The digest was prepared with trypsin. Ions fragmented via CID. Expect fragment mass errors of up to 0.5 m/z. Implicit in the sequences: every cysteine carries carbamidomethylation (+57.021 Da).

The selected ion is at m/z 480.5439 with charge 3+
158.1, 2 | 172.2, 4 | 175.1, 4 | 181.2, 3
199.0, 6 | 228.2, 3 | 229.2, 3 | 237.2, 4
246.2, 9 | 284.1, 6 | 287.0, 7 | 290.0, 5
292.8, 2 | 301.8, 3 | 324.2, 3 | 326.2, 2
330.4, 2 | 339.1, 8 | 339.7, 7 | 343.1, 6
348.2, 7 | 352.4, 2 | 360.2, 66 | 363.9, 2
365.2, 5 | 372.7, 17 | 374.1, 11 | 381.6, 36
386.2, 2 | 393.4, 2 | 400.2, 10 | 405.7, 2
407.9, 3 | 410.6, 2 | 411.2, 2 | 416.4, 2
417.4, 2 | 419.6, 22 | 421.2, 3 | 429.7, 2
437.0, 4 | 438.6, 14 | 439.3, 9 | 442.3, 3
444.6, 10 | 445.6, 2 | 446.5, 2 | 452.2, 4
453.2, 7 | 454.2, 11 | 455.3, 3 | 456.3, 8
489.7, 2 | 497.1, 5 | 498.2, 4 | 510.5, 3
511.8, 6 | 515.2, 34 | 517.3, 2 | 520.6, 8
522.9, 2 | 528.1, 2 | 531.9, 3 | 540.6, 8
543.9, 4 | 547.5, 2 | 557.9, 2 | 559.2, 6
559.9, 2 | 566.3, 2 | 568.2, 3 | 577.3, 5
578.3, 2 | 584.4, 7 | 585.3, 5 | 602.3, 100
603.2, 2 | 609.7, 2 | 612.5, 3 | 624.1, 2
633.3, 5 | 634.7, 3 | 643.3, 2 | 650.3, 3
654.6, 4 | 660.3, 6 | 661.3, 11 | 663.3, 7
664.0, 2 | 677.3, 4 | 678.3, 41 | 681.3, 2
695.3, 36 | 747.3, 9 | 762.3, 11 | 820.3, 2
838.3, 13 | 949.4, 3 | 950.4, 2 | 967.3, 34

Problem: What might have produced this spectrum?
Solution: NGDIDYCELNAR
Confidence: very strong, 99%

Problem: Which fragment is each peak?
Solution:
602.3 y5
360.2 y3
678.3 b6
381.6 y6²⁺
967.3 b8
515.2 b5
419.6 b7²⁺
372.7 y6-H2O²⁺
838.3 b7
762.3 y6
454.2 y7-H2O²⁺
400.2 b4
246.2 y2
287.0 b3
663.3 y11²⁺
343.1 y3-NH3
577.3 y9²⁺
175.1 y1
158.1 y1-NH3
603.2 y5 M+1

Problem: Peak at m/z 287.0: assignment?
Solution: What appears at m/z 287.0 is b3, namely the first 3 residues (NGD), charge 1+.

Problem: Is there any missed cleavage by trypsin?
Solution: Missed sites: 0.

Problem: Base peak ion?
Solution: m/z 602.3 represents y5, namely the last 5 residues (ELNAR), charge 1+.

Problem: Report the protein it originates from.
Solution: Neurexin-1 (Nrxn1, Q9CS84, Mus musculus), residues 892 to 903; it is shared, with other genes numbering 2.